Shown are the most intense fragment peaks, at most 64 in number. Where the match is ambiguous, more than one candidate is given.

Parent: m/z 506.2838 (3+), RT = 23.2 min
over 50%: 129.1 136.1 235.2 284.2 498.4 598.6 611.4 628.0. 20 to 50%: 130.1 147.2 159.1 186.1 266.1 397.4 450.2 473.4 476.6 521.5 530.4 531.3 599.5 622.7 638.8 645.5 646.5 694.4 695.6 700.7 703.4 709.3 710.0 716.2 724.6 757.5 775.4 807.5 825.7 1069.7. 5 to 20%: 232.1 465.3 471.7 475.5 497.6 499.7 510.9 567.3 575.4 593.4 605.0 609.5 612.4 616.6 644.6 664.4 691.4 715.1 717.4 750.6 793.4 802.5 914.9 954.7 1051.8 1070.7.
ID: VYGKDETLLTLHK, probability 99%
Mods: none; Formula: C69H113N17O21; Calculated mass: 1515.8297 Da; Explained intensity: 47%; Cleavages seen: 10 of 12; From protein: DNA-directed RNA polymerase subunit alpha (rpoA, P57566); Order not fixed by the main ion series: G3-K4, T10-L11
Labelled peaks:
y1+ 147.2
y2+ 284.2
y4+ 498.4
y5+ 611.4
y6+ 724.6
y7+ 825.7
y8+ 954.7
y9+ 1069.7
y11++ 628.0
y12++ 709.3
b7+ 793.4
y1-H2O+ 129.1
y2-H2O+ 266.1
y5-H2O+ 593.4
y7-H2O+ 807.5
b7-H2O+ 775.4
a2+ 235.2
b7++ or y3+ 397.4
imm Y 136.1
y5+ M+1 612.4
y9+ M+1 1070.7

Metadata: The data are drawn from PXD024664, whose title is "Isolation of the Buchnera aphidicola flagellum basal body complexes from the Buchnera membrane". The sample was taken from Buchnera aphidicola str. APS (Acyrthosiphon pisum). Buchnera cells isolated from pea aphids, lysed (lysozyme, EDTA, Triton, DNase), pH 10, 5000g spins, 30,000g pellet in TET buffer; SDS-PAGE bands excised; C18 nanoLC-MS/MS on Orbitrap Fusion, HCD; SEQUEST/Proteome Discoverer. Experimental condition: strain: APS (symbiont of Acyrthosiphon pisum); material: Buchnera cells isolated from pea aphids; host: Acyrthosiphon pisum line LSR1, 4th instar. Protein cleavage by trypsin. Data acquired on Orbitrap Fusion. Fragment m/z values are accurate only to about 0.5.